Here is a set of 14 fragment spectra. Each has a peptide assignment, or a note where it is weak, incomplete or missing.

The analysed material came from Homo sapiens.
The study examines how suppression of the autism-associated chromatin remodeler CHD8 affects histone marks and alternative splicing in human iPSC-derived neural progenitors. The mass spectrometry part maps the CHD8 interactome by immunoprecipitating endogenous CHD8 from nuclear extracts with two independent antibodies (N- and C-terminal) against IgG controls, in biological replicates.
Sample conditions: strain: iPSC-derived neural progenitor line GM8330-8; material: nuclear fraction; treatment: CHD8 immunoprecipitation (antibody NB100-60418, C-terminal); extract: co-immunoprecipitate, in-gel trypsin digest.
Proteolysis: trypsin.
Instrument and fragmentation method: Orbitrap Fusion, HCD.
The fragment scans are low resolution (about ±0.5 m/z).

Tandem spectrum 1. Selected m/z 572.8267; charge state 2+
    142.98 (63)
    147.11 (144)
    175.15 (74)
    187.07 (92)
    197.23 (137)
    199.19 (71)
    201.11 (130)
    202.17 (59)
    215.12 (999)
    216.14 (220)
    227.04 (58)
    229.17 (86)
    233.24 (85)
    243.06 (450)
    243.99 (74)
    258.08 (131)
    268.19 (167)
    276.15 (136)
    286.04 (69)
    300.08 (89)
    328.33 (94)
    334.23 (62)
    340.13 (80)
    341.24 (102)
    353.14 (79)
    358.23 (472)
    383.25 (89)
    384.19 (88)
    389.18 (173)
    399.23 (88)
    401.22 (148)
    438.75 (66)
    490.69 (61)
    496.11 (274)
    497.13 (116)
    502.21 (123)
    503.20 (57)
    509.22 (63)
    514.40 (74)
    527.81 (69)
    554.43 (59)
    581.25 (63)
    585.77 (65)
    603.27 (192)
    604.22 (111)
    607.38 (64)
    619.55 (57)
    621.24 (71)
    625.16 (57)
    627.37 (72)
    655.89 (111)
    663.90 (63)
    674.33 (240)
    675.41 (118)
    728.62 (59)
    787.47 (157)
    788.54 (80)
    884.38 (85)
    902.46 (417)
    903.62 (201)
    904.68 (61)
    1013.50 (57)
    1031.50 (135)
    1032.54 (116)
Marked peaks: 215.12 is a2+, 358.23 is b3+, 243.06 is b2+, 902.46 is y8+, 674.33 is y6+, 903.62 is y8+ iso1, 603.27 is y5+, 389.18 is y3+, 787.47 is y7+, 147.11 is y1+, 276.15 is y2+, 1031.50 is y9+, 258.08 is y2-H2O+, 502.21 is y4+, 675.41 is y6+ iso1, 788.54 is y7+ iso1, 340.13 is b3-H2O+, 1013.50 is y9-H2O+
Rank 1: LEDLATLIQ(+0.98)K - 99%

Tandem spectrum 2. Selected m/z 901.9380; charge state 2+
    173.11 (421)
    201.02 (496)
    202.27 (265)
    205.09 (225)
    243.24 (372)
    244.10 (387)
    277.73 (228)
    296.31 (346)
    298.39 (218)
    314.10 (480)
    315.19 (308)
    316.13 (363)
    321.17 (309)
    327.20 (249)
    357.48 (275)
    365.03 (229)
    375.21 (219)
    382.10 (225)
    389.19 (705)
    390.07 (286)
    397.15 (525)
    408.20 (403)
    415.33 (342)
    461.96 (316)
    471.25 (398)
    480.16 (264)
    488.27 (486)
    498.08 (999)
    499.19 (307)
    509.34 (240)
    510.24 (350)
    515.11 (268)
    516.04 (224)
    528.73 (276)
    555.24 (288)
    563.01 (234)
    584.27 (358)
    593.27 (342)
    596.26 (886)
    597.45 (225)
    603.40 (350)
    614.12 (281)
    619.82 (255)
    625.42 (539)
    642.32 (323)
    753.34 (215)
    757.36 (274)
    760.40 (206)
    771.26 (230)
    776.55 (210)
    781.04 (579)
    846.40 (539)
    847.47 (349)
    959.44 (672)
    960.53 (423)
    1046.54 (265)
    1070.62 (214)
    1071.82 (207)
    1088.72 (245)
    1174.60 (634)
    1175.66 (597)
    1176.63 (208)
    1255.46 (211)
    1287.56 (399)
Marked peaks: 596.26 is y6+, 959.44 is y9+, 1174.60 is y11+, 846.40 is y8+, 201.02 is b2+, 314.10 is b3+, 960.53 is y9+ iso1, 173.11 is a2+, 408.20 is y4+, 1287.56 is y12+, 847.47 is y8+ iso1, 321.17 is y3+, 480.16 is y9++, 509.34 is y5+, 597.45 is y6+ iso1
Rank 1: EALN(+0.98)SLSQLSYSTSSSK - 85%; EALNSLSQ(+0.98)LSYSTSSSK - 5%
The site of the modification is ambiguous.

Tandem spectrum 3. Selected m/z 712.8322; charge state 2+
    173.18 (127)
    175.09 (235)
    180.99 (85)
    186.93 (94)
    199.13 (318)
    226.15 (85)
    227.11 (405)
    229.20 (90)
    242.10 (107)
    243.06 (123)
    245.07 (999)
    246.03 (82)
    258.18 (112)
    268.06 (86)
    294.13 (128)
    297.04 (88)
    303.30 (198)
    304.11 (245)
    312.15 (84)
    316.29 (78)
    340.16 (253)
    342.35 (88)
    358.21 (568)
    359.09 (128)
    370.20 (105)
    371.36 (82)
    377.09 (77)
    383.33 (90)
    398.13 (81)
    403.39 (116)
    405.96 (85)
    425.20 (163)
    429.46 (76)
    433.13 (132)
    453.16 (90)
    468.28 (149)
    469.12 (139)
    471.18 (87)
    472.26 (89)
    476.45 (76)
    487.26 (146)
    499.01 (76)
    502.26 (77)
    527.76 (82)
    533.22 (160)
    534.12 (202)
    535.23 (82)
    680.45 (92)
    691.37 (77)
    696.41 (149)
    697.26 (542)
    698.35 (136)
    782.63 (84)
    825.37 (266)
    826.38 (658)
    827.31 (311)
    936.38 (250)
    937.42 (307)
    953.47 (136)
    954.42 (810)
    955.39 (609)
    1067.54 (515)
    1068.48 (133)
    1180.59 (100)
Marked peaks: 245.07 is b2+, 954.42 is y7+, 826.38 is y6+, 955.39 is y7+ iso1, 358.21 is b3+, 697.26 is y5+, 1067.54 is y8+, 227.11 is b2-H2O+, 827.31 is y6+ iso1, 937.42 is y7-NH3+, 340.16 is b3-H2O+, 936.38 is y7-H2O+, 304.11 is y2+, 175.09 is y1+, 534.12 is y4+ or y8++, 698.35 is y5+ iso1, 1068.48 is y8+ iso1, 433.13 is y3+, 359.09 is b3+ iso1, 1180.59 is y9+, 453.16 is b4-H2O+, 471.18 is b4+
Rank 1: EDLLQEYTEQ(+0.98)R - 95%

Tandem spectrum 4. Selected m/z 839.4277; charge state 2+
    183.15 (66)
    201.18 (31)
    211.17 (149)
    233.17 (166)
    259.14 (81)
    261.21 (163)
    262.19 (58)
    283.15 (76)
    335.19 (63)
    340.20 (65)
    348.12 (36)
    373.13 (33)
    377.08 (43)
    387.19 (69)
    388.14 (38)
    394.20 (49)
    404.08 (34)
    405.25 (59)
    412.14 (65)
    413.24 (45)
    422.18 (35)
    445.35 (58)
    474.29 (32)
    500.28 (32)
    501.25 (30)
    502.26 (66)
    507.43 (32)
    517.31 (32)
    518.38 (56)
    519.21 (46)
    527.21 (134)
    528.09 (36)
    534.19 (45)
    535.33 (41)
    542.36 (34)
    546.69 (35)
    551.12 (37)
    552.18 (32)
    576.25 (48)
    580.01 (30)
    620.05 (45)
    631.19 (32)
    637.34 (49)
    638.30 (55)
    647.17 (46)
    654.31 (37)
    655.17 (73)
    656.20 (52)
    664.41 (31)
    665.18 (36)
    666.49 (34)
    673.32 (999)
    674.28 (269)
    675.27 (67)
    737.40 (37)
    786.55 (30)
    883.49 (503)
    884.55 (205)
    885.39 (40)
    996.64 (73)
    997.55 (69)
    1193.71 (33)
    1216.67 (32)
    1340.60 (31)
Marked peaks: 673.32 is y6+, 883.49 is y8+, 674.28 is y6+ iso1, 884.55 is y8+ iso1, 233.17 is a2+, 261.21 is b2+, 996.64 is y9+, 445.35 is b4-NH3+, 262.19 is y2+, 576.25 is y5+, 654.31 is a6+, 348.12 is b3+, 373.13 is y3-H2O+, 1216.67 is y11+, 664.41 is b6-H2O+, 786.55 is y7+
Rank 1: FLSNGYIPIPGQQ(+0.98)DK - 35%; FLSNGYIPIPGQ(+0.98)QDK - 15%
The site of the modification is ambiguous.

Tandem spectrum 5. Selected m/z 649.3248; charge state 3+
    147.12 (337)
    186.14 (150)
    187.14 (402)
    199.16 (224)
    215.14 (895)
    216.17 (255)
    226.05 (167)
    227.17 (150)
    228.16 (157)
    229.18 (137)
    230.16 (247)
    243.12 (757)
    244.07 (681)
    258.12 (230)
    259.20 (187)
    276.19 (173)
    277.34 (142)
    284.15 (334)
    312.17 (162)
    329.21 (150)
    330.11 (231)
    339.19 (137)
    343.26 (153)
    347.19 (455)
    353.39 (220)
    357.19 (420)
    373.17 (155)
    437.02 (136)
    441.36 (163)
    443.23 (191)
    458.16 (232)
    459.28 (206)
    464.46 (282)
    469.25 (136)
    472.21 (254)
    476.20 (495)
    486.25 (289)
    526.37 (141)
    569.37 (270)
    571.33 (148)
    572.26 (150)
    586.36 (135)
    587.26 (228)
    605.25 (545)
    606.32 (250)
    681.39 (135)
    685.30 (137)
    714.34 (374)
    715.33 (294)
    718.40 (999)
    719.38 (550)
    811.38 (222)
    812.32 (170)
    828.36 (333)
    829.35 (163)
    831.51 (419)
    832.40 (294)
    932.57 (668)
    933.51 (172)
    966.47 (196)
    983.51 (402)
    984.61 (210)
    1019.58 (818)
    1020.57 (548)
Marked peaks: 718.40 is y6+, 215.14 is a2+, 1019.58 is y9+, 243.12 is b2+, 932.57 is y8+, 719.38 is y6+ iso1, 1020.57 is y9+ iso1, 605.25 is y5+, 476.20 is y4+, 347.19 is y3+, 357.19 is b3+, 831.51 is y7+, 714.34 is b6+, 147.12 is y1+, 828.36 is b7+, 486.25 is b4+, 464.46 is b8++, 606.32 is y5+ iso1, 258.12 is y2-H2O+, 587.26 is y5-H2O+, 811.38 is b7-NH3+, 276.19 is y2+, 933.51 is y8+ iso1, 829.35 is b7+ iso1, 329.21 is a3+ or y3-H2O+, 571.33 is a5+, 339.19 is b3-H2O+, 469.25 is b4-NH3+
Rank 1: LQ(+0.98)NELDNVSTLLEEAEK - 95%

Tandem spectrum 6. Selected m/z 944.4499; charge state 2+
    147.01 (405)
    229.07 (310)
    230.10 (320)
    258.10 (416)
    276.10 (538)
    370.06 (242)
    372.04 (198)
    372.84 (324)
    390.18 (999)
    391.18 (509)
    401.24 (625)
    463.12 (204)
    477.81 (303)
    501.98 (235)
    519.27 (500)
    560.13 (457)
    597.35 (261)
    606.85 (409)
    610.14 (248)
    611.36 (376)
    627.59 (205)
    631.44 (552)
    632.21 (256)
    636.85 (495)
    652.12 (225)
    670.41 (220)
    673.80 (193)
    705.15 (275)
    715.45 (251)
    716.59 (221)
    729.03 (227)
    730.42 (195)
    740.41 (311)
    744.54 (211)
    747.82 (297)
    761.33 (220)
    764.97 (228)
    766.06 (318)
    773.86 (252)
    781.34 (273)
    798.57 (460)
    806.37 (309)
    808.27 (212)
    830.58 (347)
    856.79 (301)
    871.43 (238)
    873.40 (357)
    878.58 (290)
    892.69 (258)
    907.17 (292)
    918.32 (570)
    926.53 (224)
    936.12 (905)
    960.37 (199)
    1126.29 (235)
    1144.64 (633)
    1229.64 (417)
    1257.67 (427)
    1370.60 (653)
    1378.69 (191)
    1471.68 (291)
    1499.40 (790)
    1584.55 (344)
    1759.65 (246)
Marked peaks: 390.18 is y3+, 1370.60 is b11+, 1144.64 is b9+, 631.44 is y5+, 276.10 is y2+, 636.85 is y10++, 1257.67 is b10+, 147.01 is y1+, 873.40 is y7+, 830.58 is y13++, 766.06 is y12++, 229.07 is b2+, 871.43 is b14++, 744.54 is y6+, 372.04 is y3-H2O+
Rank 1: VEEEEERNQ(+0.98)ILQNEK - 70%; VEEEEERN(+0.98)QILQNEK - 25%
The site of the modification is ambiguous.

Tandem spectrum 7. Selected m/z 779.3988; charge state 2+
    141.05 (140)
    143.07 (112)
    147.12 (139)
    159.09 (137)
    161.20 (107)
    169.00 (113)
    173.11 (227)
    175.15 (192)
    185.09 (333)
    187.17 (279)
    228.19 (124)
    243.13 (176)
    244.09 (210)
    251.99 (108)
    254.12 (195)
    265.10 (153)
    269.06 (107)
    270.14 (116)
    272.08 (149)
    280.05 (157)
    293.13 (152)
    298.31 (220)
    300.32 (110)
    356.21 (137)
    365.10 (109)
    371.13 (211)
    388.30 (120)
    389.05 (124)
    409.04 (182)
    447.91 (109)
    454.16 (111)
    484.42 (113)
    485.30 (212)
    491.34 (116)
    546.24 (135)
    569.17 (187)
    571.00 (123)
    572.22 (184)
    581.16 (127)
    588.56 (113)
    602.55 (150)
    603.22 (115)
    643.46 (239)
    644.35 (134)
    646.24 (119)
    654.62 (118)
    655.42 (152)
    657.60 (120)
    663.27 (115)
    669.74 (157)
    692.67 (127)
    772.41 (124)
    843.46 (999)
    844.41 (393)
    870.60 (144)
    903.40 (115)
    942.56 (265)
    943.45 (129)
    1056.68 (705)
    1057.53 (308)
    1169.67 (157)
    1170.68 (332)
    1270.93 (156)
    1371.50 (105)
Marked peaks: 843.46 is y7+, 1056.68 is y9+, 844.41 is y7+ iso1, 1057.53 is y9+ iso1, 187.17 is b2+, 942.56 is y8+, 643.46 is y5+, 371.13 is b4-H2O+, 175.15 is y1+, 572.22 is y4+, 409.04 is y3+, 1169.67 is y10+, 1270.93 is y11+, 159.09 is a2+, 644.35 is y5+ iso1, 943.45 is y8+ iso1, 389.05 is b4+, 772.41 is y6+, 228.19 is y2-H2O+, 270.14 is b3-H2O+, 484.42 is b5-H2O+
Rank 1: VSTTLNVAQ(+0.98)AYYAR - 95%

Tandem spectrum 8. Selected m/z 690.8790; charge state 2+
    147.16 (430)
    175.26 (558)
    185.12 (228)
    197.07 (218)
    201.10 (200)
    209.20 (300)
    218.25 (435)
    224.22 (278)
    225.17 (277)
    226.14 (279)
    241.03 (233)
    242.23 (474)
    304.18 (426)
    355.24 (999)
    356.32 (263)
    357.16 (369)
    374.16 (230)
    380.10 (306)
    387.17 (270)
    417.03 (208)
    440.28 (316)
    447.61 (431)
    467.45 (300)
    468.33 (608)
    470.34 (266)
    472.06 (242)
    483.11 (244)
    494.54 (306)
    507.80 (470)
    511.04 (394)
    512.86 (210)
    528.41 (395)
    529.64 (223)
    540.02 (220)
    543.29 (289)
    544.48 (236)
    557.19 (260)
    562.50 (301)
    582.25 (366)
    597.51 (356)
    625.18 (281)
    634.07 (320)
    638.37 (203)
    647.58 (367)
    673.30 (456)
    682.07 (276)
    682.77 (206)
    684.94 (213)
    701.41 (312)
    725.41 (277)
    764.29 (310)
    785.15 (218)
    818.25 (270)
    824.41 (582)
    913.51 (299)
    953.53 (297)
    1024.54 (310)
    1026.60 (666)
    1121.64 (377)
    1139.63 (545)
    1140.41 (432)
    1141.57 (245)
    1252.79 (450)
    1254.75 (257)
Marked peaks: 355.24 is y3+, 1026.60 is b9+, 468.33 is y4+, 824.41 is y7+, 1139.63 is y10+, 242.23 is b2+, 1252.79 is y11+, 218.25 is y2+, 147.16 is y1+, 357.16 is b3+, 597.51 is y5+, 1024.54 is y9+, 913.51 is b8+, 953.53 is y8+, 224.22 is b2-H2O+, 725.41 is y6+, 682.07 is p-H2O++, 356.32 is y3+ iso1, 557.19 is b5+, 512.86 is y9++, 638.37 is b6-H2O+, 201.10 is y2-NH3+
Rank 1: KLDAQ(+0.98)VQELHAK - 99%

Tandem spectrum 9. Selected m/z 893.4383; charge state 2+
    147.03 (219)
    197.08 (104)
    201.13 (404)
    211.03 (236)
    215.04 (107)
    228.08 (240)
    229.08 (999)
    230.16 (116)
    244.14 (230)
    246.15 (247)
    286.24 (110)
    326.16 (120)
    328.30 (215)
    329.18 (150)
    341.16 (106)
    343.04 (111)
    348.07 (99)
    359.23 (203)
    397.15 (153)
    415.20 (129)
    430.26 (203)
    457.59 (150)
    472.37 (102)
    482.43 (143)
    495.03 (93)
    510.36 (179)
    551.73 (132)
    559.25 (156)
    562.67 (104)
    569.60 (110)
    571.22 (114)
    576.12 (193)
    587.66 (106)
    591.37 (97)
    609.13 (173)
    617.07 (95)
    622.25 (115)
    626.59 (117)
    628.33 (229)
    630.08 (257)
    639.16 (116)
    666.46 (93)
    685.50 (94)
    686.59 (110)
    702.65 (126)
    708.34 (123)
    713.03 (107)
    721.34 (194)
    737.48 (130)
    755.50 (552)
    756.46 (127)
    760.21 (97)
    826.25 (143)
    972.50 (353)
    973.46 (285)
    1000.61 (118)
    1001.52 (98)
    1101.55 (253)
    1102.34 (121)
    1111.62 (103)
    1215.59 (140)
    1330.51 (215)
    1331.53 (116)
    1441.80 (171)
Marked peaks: 229.08 is b2+, 755.50 is y7+, 201.13 is a2+, 972.50 is y9+, 1101.55 is y10+, 246.15 is y2+, 228.08 is y2-H2O+, 211.03 is b2-H2O+, 147.03 is y1+, 1330.51 is y12+, 328.30 is b3+, 359.23 is y3+, 430.26 is y4+, 559.25 is y5+, 1215.59 is y11+, 756.46 is y7+ iso1, 1331.53 is y12+ iso1, 571.22 is b5+, 341.16 is y3-H2O+
Rank 1: VQ(+0.98)VQDNEGC(+57.02)PVEALVK - 95%

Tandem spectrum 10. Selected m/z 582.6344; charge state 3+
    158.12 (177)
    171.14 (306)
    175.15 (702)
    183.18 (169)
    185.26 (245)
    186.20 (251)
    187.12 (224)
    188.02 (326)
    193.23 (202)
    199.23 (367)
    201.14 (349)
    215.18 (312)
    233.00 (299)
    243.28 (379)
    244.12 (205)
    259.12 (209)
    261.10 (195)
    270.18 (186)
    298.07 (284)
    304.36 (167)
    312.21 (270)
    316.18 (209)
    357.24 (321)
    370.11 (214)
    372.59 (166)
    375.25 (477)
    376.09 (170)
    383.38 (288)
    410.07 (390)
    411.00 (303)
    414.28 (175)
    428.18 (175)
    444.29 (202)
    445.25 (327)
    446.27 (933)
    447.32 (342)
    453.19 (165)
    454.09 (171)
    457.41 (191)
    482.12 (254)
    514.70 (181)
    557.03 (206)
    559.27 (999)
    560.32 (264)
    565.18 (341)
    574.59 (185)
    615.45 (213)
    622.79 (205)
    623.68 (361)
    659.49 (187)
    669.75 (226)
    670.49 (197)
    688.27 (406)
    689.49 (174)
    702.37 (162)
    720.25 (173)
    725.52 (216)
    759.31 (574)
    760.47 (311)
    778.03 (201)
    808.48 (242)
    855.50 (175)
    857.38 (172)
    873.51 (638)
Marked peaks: 559.27 is y5+, 446.27 is y4+, 175.15 is y1+, 873.51 is y8+ or b8+, 759.31 is y7+, 375.25 is y3+, 688.27 is y6+, 447.32 is y4+ iso1, 445.25 is b4+, 560.32 is y5+ iso1, 316.18 is b3+, 659.49 is b6+, 158.12 is y1-NH3+, 855.50 is b8-H2O+ or y8-H2O+, 376.09 is y3+ iso1
Rank 1: TTLQ(+0.98)VDTLNAELAAER - 95%

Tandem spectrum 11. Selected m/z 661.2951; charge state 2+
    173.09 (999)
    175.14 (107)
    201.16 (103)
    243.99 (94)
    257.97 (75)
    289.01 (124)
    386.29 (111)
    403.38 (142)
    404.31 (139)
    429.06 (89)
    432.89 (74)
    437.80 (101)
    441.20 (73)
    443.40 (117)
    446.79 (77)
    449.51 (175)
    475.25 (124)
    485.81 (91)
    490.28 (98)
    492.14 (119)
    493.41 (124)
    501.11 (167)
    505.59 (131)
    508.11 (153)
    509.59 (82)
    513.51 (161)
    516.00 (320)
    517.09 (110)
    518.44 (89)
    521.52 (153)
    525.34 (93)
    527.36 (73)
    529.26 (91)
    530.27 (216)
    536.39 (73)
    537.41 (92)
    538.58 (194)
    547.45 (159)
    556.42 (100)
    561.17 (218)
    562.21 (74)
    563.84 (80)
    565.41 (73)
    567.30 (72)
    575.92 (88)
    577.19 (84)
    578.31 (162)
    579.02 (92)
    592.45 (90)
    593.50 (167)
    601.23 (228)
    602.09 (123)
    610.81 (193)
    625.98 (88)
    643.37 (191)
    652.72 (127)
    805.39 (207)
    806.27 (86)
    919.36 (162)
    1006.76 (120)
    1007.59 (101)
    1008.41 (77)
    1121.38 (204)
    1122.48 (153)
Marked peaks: 173.09 is a2+, 516.00 is y4+, 561.17 is y9++, 805.39 is y6+, 1121.38 is y9+, 610.81 is y10++, 919.36 is y7+ or b8+, 1122.48 is y9+ iso1, 289.01 is y2+, 386.29 is b4-NH3+ or y3-NH3+, 175.14 is y1+, 201.16 is b2+
Rank 1: TVN(+0.98)SNC(+57.02)EINNR - 80%; TVNSN(+0.98)C(+57.02)EINNR - 15%
The site of the modification is ambiguous.

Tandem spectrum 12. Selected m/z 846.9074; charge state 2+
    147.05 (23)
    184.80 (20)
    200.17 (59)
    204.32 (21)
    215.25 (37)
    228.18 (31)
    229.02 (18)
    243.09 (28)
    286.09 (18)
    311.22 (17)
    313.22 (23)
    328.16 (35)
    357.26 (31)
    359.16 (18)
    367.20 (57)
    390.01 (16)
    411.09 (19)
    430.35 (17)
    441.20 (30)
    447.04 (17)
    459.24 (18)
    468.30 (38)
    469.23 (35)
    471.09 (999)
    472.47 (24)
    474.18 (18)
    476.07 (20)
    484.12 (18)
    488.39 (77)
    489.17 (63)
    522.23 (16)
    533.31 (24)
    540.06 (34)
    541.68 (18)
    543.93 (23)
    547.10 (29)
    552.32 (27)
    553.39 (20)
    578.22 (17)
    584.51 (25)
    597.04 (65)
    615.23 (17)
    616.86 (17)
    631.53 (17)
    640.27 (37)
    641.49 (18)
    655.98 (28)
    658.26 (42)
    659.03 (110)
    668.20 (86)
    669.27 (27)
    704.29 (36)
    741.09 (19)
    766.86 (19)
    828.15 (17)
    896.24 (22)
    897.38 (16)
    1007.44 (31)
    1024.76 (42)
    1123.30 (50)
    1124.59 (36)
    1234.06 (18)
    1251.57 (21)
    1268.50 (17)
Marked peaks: 668.20 is y6+, 597.04 is y5+, 367.20 is y3+, 1123.30 is y10+, 215.25 is a2+, 243.09 is b2+, 552.32 is b5-H2O+, 147.05 is y1+, 896.24 is y8+, 1251.57 is y11+, 897.38 is y8+ iso1
Rank 1: ELAQQVQQ(+0.98)VADDYGK - 75%; ELAQQVQ(+0.98)QVADDYGK - 20%
The site of the modification is ambiguous.

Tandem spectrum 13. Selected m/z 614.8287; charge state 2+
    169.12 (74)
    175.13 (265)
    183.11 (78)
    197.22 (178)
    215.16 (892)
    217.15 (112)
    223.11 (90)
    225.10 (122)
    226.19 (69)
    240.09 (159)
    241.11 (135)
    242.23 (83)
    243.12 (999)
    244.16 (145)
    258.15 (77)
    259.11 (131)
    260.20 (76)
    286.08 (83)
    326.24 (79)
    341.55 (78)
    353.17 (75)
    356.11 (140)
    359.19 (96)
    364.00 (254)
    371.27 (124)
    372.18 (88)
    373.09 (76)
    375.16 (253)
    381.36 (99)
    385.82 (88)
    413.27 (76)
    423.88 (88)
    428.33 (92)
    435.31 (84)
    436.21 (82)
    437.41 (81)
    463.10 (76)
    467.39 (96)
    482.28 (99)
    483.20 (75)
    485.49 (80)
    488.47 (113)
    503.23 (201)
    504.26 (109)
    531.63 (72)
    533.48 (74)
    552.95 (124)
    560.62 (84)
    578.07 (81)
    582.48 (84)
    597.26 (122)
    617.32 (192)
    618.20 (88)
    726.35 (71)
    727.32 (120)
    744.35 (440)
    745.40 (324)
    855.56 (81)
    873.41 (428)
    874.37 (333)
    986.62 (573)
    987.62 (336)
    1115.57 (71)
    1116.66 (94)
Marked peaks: 243.12 is b2+, 215.16 is a2+, 986.62 is y8+, 744.35 is y6+, 873.41 is y7+, 987.62 is y8+ iso1, 175.13 is y1+, 375.16 is y3+, 503.23 is y4+, 356.11 is b3+, 225.10 is b2-H2O+, 727.32 is y6-NH3+, 286.08 is y2-H2O+, 1115.57 is y9+
Rank 1: LELQ(+0.98)QLQAER - 60%; LELQQLQ(+0.98)AER - 15%; LELQQ(+0.98)LQAER - 15%
The site of the modification is ambiguous.

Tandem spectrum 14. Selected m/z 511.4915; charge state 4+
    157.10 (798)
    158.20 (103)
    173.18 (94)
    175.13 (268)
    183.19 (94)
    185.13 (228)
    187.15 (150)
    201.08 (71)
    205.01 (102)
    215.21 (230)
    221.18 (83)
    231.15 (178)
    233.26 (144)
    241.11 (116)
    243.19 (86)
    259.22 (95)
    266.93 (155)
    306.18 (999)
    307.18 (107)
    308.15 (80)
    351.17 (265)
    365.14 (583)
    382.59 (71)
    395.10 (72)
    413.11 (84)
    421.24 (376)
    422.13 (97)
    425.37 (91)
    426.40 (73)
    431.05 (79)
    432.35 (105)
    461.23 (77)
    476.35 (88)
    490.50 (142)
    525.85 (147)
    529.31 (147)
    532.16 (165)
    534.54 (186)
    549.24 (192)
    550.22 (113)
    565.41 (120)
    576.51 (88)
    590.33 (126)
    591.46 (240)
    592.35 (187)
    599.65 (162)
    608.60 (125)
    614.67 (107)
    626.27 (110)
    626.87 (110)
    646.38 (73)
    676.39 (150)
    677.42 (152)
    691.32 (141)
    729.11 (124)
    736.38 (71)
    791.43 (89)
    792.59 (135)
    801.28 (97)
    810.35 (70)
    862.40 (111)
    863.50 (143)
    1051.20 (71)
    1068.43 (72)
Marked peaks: 306.18 is y2+, 157.10 is a2+ or y1-H2O+, 421.24 is y3+, 175.13 is y1+, 591.46 is b10++, 185.13 is b2+, 549.24 is y4+, 534.54 is y13+++, 691.32 is b12++, 862.40 is y7+, 626.87 is b11++, 422.13 is y3+ iso1, 801.28 is b7+ or y13++, 791.43 is y6+, 461.23 is b12+++, 736.38 is y12++
Rank 1: ALEEETKNHEAQ(+0.98)IQDMR - 75%; ALEEETKNHEAQIQ(+0.98)DMR - 20%
The site of the modification is ambiguous.